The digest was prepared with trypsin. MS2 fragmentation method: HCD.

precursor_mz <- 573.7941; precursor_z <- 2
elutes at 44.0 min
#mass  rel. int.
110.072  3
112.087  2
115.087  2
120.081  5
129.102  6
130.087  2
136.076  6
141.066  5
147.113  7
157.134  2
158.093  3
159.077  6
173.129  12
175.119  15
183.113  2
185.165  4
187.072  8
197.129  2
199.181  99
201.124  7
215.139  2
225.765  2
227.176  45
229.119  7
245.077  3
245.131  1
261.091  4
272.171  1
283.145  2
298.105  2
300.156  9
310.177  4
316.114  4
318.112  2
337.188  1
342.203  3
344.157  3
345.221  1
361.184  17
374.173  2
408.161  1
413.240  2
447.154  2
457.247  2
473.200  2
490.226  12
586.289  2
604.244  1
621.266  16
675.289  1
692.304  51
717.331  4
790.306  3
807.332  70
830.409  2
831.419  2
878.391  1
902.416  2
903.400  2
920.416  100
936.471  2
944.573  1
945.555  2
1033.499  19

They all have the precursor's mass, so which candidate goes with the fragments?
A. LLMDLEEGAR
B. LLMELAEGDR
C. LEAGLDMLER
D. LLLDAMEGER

The answer is D.

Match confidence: 99%
Interpreted peaks: imm(R-NH3) = 112.087 | y1-NH3 = 158.093 | y1 = 175.119 | a2 = 199.181 | internal LD-CO = 201.124 | b2 = 227.176 | internal LD = 229.119 | internal ME = 261.091 | internal LDA = 300.156 | internal DAM = 318.112 | internal LLD = 342.203 | y3-NH3 = 344.157 | y3 = 361.184 | internal LLDA = 413.240 | internal DAME = 447.154 | y4-NH3 = 473.200 | y4 = 490.226 | y5-NH3 = 604.244 | y5 = 621.266 | y6 = 692.304 | y7-NH3 = 790.306 | y7 = 807.332 | y8 = 920.416 | y9 = 1033.499
Probably mixed in: ADELMEFYK, 2+, precursor 573.26. Ions: y1 = 147.113 | b2 = 187.072 | y2 = 310.177 | b3 = 316.114 | y3 = 457.247 | y4 = 586.289 | y5 = 717.331 | y6 = 830.409